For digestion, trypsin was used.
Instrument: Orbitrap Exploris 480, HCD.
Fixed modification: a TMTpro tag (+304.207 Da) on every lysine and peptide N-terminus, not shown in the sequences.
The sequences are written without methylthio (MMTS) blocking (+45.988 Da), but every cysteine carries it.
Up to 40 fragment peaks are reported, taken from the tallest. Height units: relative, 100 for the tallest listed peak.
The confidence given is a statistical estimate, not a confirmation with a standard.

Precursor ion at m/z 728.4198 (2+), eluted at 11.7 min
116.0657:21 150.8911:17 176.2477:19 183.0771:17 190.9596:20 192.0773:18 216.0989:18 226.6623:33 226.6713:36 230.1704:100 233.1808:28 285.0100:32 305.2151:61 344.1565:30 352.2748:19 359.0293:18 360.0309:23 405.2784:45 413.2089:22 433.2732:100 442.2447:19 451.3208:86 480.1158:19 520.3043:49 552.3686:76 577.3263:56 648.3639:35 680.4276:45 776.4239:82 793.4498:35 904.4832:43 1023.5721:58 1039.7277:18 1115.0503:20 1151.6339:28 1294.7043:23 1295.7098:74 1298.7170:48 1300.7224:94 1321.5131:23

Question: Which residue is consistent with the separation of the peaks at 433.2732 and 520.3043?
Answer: The interval measures 87.0311 and matches serine (S), residue mass 87.0320.

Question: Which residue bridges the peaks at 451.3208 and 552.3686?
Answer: A difference of 101.0478 is observed; it matches threonine (T), residue mass 101.0477.

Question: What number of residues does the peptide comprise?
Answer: The peptide is 8 residues long.

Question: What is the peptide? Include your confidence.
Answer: QSGAQQTK
Estimated probability: 99%
Other possibilities: none

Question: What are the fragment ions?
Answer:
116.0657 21 ?
150.8911 17 ?
176.2477 19 ?
183.0771 17 ?
190.9596 20 ?
192.0773 18 ?
216.0989 18 int(SGA)
226.6623 33 ?
226.6713 36 ?
230.1704 100 ?
233.1808 28 ?
285.0100 32 ?
305.2151 61 tag ion
344.1565 30 int(SGAQ)
352.2748 19 ?
359.0293 18 ?
360.0309 23 ?
405.2784 45 a1
413.2089 22 ?
433.2732 100 b1
442.2447 19 ?
451.3208 86 y1
480.1158 19 ?
520.3043 49 b2
552.3686 76 y2
577.3263 56 b3
648.3639 35 b4
680.4276 45 y3
776.4239 82 b5
793.4498 35 ?
904.4832 43 b6
1023.5721 58 y7
1039.7277 18 ?
1115.0503 20 ?
1151.6339 28 ?
1294.7043 23 ?
1295.7098 74 ?
1298.7170 48 ?
1300.7224 94 ?
1321.5131 23 ?

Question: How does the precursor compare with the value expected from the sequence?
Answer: We calculate m/z 728.4242, so the error is -6.0 ppm.